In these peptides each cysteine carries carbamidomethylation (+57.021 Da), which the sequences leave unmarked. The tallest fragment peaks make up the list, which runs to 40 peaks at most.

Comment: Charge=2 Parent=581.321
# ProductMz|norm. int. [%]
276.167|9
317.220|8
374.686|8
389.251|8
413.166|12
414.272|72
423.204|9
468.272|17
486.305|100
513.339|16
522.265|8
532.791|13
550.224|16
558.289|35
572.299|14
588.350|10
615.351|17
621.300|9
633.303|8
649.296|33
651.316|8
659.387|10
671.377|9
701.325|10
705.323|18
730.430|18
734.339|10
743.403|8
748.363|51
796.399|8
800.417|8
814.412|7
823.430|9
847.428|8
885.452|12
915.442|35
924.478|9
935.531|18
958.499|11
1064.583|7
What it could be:
1) PEGEHVVPLGK, probability 0.90
Modifications: none
Chemical formula: C52H84N14O16
Backbone bonds with an ion: 8 of 10
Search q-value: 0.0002
Taxon: Myxococcus xanthus
Termini: one end was not made by the enzyme
Peak identities:
317.220,y(3)
374.686,b(7)++
413.166,b(4)
414.272,y(4)
468.272,y(9)++
513.339,y(5)
532.791,y(10)++
550.224,b(5)
621.300,a(6)
649.296,b(6)
748.363,b(7)
935.531,y(9)
958.499,b(9)
1064.583,y(10)

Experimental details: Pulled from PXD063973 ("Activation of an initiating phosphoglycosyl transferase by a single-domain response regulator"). The biological source of the sample is Myxococcus xanthus DK 1622. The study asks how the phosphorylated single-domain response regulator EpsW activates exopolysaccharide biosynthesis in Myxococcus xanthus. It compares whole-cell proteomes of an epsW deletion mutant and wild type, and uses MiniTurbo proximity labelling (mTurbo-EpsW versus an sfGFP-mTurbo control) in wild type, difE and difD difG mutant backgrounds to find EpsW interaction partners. Experimental condition: strain: DK1622 background; material: cells. The proteins were cleaved with trypsin. Tandem mass spectra were obtained on Orbitrap Exploris 480 by means of HCD fragmentation.